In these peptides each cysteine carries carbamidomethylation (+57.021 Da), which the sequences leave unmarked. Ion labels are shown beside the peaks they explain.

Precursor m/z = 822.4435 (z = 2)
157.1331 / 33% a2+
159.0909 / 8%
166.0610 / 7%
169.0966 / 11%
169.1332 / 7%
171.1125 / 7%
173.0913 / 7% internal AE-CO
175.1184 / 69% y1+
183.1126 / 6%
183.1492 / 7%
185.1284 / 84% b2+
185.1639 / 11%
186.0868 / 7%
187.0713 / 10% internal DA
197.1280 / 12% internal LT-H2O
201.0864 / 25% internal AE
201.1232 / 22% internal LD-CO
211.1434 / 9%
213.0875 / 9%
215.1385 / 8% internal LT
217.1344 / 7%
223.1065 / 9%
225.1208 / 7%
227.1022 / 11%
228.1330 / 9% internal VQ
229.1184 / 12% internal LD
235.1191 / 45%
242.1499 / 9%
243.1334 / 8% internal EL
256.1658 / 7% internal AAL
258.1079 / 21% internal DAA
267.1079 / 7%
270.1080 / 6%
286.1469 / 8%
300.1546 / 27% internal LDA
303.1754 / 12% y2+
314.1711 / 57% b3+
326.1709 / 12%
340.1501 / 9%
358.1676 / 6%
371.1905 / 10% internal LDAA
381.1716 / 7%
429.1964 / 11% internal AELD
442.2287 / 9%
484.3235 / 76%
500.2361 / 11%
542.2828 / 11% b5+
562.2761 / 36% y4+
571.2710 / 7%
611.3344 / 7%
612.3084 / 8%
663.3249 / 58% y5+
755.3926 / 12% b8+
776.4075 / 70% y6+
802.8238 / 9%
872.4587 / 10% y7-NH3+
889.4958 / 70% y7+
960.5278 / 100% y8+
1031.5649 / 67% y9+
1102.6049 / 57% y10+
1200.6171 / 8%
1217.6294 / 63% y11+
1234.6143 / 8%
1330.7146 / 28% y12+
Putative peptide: LAELDAAALLTCVQR, 99%
Formula: C70H122N20O23S; Explained intensity: 73%; Bond coverage: 12 of 14; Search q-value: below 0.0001; Protein match: Oligoendopeptidase F (pepF, Q5LTK1); Protein positions: 62-76; Taxon: Ruegeria pomeroyi; Precursor neutral mass: 1642.872 Da; Order taken from the database: L1-A2, C12-V13

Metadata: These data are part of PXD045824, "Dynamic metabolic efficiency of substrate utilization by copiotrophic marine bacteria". Species in the dataset: Alteromonas macleodii and Ruegeria pomeroyi DSS-3. The peptides come from proteins digested with trypsin. Instrument | Orbitrap Fusion.